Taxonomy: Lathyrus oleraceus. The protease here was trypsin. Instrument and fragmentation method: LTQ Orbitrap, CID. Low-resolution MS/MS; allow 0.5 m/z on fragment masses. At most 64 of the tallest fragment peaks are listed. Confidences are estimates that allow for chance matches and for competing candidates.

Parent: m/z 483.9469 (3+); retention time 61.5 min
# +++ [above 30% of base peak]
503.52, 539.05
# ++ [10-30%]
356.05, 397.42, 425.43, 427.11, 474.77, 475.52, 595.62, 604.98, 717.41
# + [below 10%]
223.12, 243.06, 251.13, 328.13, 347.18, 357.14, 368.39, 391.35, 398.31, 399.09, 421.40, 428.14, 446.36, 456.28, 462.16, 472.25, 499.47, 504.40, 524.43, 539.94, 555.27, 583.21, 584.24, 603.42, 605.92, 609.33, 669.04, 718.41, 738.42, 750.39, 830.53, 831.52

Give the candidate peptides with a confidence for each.
EMIAGVNPHIIKK
How sure: high

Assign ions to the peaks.
251.13 = y4²⁺; 356.05 = b3-H2O; 357.14 = b3-H2O iso1; 368.39 = y6²⁺; 397.42 = y11³⁺; 425.43 = y7²⁺; 427.11 = b4-H2O; 428.14 = b4-H2O iso1; 474.77 = y8²⁺; 475.52 = b9²⁺; 503.52 = y9²⁺; 539.05 = y10²⁺; 583.21 = b6-H2O; 584.24 = b6-H2O iso1; 595.62 = y11²⁺

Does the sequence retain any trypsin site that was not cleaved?
Uncut after K12; total 1.